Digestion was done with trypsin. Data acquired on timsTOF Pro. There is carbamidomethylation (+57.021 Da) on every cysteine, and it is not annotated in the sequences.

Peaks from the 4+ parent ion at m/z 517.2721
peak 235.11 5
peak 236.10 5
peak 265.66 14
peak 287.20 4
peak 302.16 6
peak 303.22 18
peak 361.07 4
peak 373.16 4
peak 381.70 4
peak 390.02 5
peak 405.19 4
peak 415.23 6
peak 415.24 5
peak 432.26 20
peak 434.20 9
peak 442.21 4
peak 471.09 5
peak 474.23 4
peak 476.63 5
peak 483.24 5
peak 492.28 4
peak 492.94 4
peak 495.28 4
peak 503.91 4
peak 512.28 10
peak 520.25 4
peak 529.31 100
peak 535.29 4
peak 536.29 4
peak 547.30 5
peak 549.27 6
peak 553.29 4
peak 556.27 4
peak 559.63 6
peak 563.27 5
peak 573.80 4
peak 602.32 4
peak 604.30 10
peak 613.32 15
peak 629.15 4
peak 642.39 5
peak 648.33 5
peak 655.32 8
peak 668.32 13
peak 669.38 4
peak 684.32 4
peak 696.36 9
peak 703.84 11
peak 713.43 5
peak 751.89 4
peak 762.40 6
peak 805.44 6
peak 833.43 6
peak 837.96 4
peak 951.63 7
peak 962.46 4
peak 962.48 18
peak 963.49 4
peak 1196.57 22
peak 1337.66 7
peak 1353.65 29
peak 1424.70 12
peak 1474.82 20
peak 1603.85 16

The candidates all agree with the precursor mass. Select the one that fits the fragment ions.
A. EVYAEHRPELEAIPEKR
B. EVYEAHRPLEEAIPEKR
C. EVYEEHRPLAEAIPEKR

The answer is EVYAEHRPELEAIPEKR, option A. The matched b and y ions number 15 for A, 12 for B and 9 for C.

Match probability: 99%
Identified fragments:
303.22: y2
415.23: y3-NH3
432.26: y3
492.28: y12³⁺
512.28: y4-NH3
529.31: y4
535.29: y13³⁺
556.27: b9²⁺
604.30: b10-NH3²⁺
613.32: y15³⁺
642.39: y5
668.32: b11-H2O²⁺
669.38: y11²⁺
703.84: b12-H2O²⁺
713.43: y6
837.96: y14²⁺
1353.65: b11
1424.70: b12
1474.82: y12
1603.85: y13